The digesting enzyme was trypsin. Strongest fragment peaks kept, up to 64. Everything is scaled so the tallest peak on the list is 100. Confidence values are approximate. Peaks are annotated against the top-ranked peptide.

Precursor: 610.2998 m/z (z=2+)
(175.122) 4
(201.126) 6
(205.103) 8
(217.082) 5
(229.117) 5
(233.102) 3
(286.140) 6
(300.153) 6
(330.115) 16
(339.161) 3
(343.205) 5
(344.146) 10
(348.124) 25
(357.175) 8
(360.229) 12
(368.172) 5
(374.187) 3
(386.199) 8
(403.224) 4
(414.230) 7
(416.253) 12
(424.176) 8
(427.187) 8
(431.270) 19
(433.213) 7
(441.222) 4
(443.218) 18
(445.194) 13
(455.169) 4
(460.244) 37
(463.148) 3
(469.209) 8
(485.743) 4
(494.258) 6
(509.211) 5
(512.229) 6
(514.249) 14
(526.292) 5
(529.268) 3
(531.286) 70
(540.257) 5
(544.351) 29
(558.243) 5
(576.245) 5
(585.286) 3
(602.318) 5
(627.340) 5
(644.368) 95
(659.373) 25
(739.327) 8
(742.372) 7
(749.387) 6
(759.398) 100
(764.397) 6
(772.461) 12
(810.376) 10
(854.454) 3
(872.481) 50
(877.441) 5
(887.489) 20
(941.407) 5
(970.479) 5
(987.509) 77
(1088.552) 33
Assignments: [(175.122, "y1"), (403.224, "y2"), (460.244, "y3"), (531.286, "y4"), (644.368, "y5"), (759.398, "y6"), (872.481, "y7"), (987.509, "y8"), (494.258, "y8++"), (1088.552, "y9"), (348.124, "b3"), (576.245, "b5"), (386.199, "y2-NH3"), (443.218, "y3-NH3"), (627.340, "y5-NH3"), (742.372, "y6-NH3"), (970.479, "y8-NH3"), (485.743, "y8-NH3++"), (330.115, "b3-H2O"), (514.249, "b9-H2O++"), (205.103, "a2"), (217.082, "internal TD"), (229.117, "internal DL"), (286.140, "internal GK[Succinyl]"), (300.153, "internal DLA"), (344.146, "internal DLD"), (357.175, "internal AGK[Succinyl]"), (445.194, "internal TDLD")]
Best hit: MTDLDLAGK[Succinyl]R - good, 90%
Calculated monoisotopic mass: 1218.5914 Da
Mass error: -5.2 ppm
Cleavages seen: 9 of 9